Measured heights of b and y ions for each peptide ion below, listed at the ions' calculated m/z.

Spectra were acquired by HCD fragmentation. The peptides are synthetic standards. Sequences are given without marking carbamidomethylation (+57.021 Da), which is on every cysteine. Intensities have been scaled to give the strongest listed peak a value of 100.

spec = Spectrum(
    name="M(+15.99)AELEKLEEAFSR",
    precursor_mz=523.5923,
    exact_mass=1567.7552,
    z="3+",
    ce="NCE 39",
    mz=[175.119, 219.080, 262.151, 348.122, 409.219, 461.206, 480.257, 490.264, 554.785, 609.299, 611.327, 738.342, 851.426, 979.521, 1108.563],
    h=[27, 22, 23, 14, 32, 2, 69, 13, 5, 75, 3, 100, 80, 24, 12],
    ion=["y1", "b2", "y2", "b3", "y3", "b4", "y4", "y8^2", "y9^2", "y5", "y10^2", "y6", "y7", "y8", "y9"]
)

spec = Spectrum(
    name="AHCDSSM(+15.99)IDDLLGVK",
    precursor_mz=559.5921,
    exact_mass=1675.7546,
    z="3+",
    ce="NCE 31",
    mz=[147.113, 209.103, 246.181, 286.100, 303.203, 329.616, 369.134, 403.134, 416.287, 484.161, 510.276, 529.371, 553.792, 571.193, 574.703, 644.398, 658.225, 759.425, 805.260, 872.509, 918.344, 1019.544, 1148.398],
    h=[13, 21, 4, 2, 26, 1, 5, 5, 13, 10, 4, 12, 11, 17, 2, 31, 19, 100, 41, 60, 1, 2, 4],
    ion=["y1", "b2", "y2", "b5^2", "y3", "b6^2", "b3", "b7^2", "y4", "b4", "y9^2", "y5", "y10^2", "b5", "b10^2", "y6", "b6", "y7", "b7", "y8", "b8", "y9", "b10"]
)

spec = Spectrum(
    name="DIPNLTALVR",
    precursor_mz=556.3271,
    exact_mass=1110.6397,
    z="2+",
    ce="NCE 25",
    mz=[175.119, 229.118, 274.187, 280.182, 326.171, 387.271, 393.745, 440.214, 442.272, 458.309, 498.814, 553.298, 559.356, 654.346, 672.440, 725.383, 786.483, 838.467, 883.536, 937.535],
    h=[1, 4, 1, 1, 1, 1, 1, 1, 100, 2, 1, 1, 5, 1, 3, 1, 3, 1, 12, 1],
    ion=["y1", "b2", "y2", "y5^2", "b3", "y3", "y7^2", "b4", "y8^2", "y4", "y9^2", "b5", "y5", "b6", "y6", "b7", "y7", "b8", "y8", "b9"]
)

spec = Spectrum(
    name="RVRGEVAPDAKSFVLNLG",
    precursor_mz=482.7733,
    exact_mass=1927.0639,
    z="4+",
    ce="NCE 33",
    mz=[189.123, 299.675, 349.209, 384.727, 422.902, 471.925, 490.767, 504.948, 526.286, 542.642, 580.657, 590.333, 591.328, 616.338, 633.849, 697.410, 707.383, 756.918],
    h=[23, 3, 3, 11, 7, 14, 100, 18, 45, 7, 21, 48, 11, 7, 7, 3, 3, 9],
    ion=["y2", "b5^2", "b6^2", "b7^2", "b12^3", "b13^3", "b9^2", "b14^3", "b10^2", "b15^3", "b16^3", "b11^2", "y17^3", "y12^2", "b12^2", "b6", "b13^2", "b14^2"]
)